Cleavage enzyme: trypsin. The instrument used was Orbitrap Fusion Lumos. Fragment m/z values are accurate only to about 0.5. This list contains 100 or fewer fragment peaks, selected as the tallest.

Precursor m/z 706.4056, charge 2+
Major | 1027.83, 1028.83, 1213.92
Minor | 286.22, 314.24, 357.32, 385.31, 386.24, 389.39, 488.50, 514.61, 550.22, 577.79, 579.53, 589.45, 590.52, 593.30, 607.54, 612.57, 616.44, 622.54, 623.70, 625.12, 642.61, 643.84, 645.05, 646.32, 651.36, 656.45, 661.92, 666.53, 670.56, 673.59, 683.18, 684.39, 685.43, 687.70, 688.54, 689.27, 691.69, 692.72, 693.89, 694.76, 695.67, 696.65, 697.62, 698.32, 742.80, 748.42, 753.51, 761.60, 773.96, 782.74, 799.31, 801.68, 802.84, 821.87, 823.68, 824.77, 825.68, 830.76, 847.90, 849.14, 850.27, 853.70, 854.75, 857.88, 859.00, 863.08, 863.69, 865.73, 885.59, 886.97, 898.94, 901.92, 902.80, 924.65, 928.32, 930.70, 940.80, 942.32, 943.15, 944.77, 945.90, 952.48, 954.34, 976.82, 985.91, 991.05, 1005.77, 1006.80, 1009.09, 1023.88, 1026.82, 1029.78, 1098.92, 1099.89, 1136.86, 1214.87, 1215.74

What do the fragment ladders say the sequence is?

The neutral mass is 1410.797 Da for the 2+ precursor at m/z 706.4056.

y series | from C-terminus | start H2O + H+ (19.018):
y(n) 389.39: +370.37 = a stretch that the mass alone does not identify
y(n) 488.50: +99.11 = V
y(n) 589.45: +100.95 = T
y(n) 801.68: +212.23 = tentatively D + P, or L/I + V, order unknown
y(n) 930.70: +129.02 = E
y(n) 1027.83: +97.13 = P
y(n) 1098.92: +71.09 = A
y(n) 1213.92: +115.00 = D
From the last y ion up to MH+: 197.88 = tentatively P + T, or V + V, order unknown

b ladder (N-terminus first), start = proton (1.007):
b(n) 314.24: +313.23 = a stretch that the mass alone does not identify
b(n) 385.31: +71.07 = A
b(n) 823.68: +438.37 = a stretch that the mass alone does not identify
b(n) 924.65: +100.97 = T
b(n) 1023.88: +99.23 = V
b(n) 1136.86: +112.98 = L/I
The gap from the last b ion to the whole peptide (MH+, less water) is 256.93, which corresponds to tentatively A + W, or E + K/Q, or R + T, order unknown

What the steps support is (197.88 Da)DAPE(212.23 Da)TVL(256.93 Da); they leave the rest open. I and L are not distinguished.

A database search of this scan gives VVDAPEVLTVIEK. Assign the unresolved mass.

VV weighs 198.137, for the gap of 197.88.
VL weighs 212.152, for the gap of 212.23.
EK weighs 257.138, for the gap of 256.93.
Whole peptide: calculated 1410.797 Da, measured 1410.797.

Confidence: 99%
Ions assigned:
m/z 314.24: b3
m/z 357.32: a4
m/z 385.31: b4
m/z 386.24: b4 isotope
m/z 389.39: y3
m/z 488.50: y4
m/z 589.45: y5
m/z 590.52: y5 isotope
m/z 697.62: prec-H2O 2+
m/z 801.68: y7
m/z 802.84: y7 isotope
m/z 823.68: b8
m/z 924.65: b9
m/z 930.70: y8
m/z 1005.77: b10-H2O
m/z 1006.80: b10-H2O isotope
m/z 1023.88: b10
m/z 1027.83: y9
m/z 1028.83: y9 isotope
m/z 1098.92: y10
m/z 1099.89: y10 isotope
m/z 1136.86: b11
m/z 1213.92: y11
m/z 1214.87: y11 isotope